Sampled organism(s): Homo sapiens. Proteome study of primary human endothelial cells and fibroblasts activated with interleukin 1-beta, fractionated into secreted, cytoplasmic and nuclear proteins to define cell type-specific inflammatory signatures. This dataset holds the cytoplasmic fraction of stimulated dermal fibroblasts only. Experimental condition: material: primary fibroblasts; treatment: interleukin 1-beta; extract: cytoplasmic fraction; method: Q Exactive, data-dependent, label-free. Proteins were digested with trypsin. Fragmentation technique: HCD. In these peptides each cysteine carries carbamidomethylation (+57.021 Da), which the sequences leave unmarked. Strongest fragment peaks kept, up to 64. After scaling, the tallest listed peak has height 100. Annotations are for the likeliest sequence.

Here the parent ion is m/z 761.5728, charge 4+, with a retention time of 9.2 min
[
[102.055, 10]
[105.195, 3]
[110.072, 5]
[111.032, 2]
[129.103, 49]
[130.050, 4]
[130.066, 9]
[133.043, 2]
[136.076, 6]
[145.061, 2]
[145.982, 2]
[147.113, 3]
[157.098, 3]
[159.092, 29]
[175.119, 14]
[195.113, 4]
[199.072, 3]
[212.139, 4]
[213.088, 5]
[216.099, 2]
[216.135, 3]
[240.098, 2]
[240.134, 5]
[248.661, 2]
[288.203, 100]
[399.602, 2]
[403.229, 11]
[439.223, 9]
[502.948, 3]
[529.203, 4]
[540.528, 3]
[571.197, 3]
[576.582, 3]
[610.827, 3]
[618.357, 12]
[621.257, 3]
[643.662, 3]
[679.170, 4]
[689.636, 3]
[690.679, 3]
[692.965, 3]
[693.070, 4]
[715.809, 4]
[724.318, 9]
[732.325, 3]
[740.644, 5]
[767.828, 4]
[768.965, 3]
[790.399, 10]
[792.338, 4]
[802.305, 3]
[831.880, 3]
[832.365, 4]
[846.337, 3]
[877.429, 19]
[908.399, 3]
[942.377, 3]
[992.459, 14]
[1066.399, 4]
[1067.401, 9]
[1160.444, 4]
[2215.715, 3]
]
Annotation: 102.055 is imm. E, 145.061 is SG internal, 159.092 is imm. W, 175.119 is y1, 212.139 is b2-CH4SO, 213.088 is PD internal, 216.135 is KS internal, 288.203 is y2, 403.229 is y3, 439.223 is y8^2+, 571.197 is PDNED internal, 618.357 is y5, 621.257 is b5, 715.809 is y13-NH3^2+, 724.318 is y13^2+, 767.828 is y14^2+, 790.399 is y7, 831.880 is y15^2+, 877.429 is y8, 992.459 is y9, 1066.399 is b9
Top hit: KM[Oxidation]ESEEDSNWEKSPDNEDSGDSKDIR
Estimated probability: 90%
Competing matches: nothing close
PTMs: oxidation on M2
Elemental formula: C121H187N35O55S
Monoisotopic mass: 3042.2632 Da
Matched intensity: 59%
Cleavages seen: 12 of 25
Protein match: Golgi phosphoprotein 3-like (GOLPH3L, Q9H4A5)
Location: 20-45
Taxon: Homo sapiens
Neutral mass: 3042.262 Da
Order not fixed by the main ion series: K1-E5, E6-N9, W10-E11, P14-E17, G20-D21, S22-K23